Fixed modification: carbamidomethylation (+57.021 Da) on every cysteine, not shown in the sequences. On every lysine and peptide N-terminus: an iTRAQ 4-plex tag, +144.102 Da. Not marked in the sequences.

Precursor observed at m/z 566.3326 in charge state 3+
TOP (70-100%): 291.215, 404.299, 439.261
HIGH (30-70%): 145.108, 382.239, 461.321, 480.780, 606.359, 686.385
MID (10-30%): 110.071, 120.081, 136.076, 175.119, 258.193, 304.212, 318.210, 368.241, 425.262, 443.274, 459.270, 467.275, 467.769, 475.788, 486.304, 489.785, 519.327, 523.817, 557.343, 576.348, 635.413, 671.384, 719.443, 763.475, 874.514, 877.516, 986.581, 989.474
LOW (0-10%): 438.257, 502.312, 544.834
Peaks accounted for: Imm-F 120.081; cleaved tag 145.108; y1 291.215; b3(2+) 318.210; b4(2+) 382.239; y2 404.299; b5(2+) 439.261; y7(2+) 467.769; b6-H2O(2+) 480.780; b6(2+) 489.785; y3 519.327; y4 606.359; b3 635.413; y5 719.443; b4 763.475; b5 877.516
Top hit: KAFQNTLSDLK
Posterior probability: 90%
Modified residues: only the fixed ones
Elemental formula: C68[13C]9H129N18[15N]3O21
Monoisotopic mass: 1695.9885 Da
Error: -7.4 ppm
Intensity explained: 58%
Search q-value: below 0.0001
Observed mass: 1695.976 Da
Residues whose order the peaks leave open: K1-F3

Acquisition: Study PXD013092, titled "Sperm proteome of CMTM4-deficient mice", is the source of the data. The sample under study is from Mus musculus. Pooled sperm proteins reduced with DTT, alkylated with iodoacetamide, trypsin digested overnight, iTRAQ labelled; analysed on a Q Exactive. The sample: material: sperm; itraq mix: Cmtm4 knockout and wild type. Proteins were cut into peptides with trypsin. Spectrometer: Q Exactive.